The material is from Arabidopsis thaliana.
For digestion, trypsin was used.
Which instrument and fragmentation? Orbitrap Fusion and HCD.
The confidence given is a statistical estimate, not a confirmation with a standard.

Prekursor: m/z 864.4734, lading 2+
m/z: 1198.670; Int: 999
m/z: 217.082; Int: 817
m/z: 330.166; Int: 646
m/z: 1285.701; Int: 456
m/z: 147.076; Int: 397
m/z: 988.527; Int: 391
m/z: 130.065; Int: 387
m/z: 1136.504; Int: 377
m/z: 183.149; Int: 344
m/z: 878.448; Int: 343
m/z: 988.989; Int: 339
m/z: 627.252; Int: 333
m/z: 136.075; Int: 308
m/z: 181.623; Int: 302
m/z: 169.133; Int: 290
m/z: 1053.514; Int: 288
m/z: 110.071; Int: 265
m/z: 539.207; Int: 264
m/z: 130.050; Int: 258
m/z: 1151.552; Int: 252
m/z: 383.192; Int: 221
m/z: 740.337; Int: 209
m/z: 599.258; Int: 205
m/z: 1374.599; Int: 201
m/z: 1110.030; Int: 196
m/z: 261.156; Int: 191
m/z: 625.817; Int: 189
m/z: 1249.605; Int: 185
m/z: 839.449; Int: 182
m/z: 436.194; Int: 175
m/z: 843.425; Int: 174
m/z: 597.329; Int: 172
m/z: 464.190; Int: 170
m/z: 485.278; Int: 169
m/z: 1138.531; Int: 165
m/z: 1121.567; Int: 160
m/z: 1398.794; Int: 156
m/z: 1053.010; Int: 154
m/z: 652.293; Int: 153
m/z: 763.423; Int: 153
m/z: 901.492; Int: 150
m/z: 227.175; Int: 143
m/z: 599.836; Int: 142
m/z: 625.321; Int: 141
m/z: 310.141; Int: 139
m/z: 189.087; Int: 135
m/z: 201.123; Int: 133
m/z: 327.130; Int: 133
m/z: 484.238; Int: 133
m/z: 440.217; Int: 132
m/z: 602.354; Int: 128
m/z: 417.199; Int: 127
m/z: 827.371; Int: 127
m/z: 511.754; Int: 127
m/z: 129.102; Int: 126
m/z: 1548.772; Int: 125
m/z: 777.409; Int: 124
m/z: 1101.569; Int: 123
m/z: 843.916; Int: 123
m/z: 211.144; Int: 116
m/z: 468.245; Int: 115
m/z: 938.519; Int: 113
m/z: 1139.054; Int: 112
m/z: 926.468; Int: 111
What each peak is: 261.156 -> y2, 602.354 -> y5, 901.492 -> y8, 988.527 -> y9, 1198.670 -> y11, 599.836 -> y11++, 1285.701 -> y12, 1398.794 -> y13, 217.082 -> b2, 330.166 -> b3, 129.102 -> y1-H2O, 189.087 -> a2, 484.238 -> internal PISGE
Candidates:
- SEILSPISGEIIEVNK - 99%
PTMs: none; Chemical formula: C76H130N18O27; Error: -1.8 ppm; Termini: one end was not made by the enzyme; Residues the ladder does not order: S1-E2, P6-I7, G9-I11, I12-V14, N15-K16